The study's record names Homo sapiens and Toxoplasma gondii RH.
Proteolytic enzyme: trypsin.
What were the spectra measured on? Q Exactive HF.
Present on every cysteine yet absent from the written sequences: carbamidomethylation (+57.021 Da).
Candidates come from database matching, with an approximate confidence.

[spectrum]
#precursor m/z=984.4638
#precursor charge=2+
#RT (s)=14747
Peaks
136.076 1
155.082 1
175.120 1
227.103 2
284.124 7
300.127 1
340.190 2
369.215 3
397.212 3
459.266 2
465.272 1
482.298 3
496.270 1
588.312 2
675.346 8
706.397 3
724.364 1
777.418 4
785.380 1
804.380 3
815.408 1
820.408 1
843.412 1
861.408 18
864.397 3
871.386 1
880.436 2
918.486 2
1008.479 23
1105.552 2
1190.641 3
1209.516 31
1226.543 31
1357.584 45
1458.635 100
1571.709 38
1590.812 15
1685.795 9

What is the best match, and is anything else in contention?
GPELLTMW[Dioxidation]FGESEANVR - 90%

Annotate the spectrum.
155.082 b2
175.120 y1
227.103 internal PE
284.124 b3
340.190 internal PEL
369.215 a4
397.212 b4
459.266 y4
588.312 y5
675.346 y6
724.364 b7-H2O
804.380 y7
861.408 y8
1008.479 y9
1209.516 y10-NH3
1226.543 y10
1357.584 y11
1458.635 y12
1571.709 y13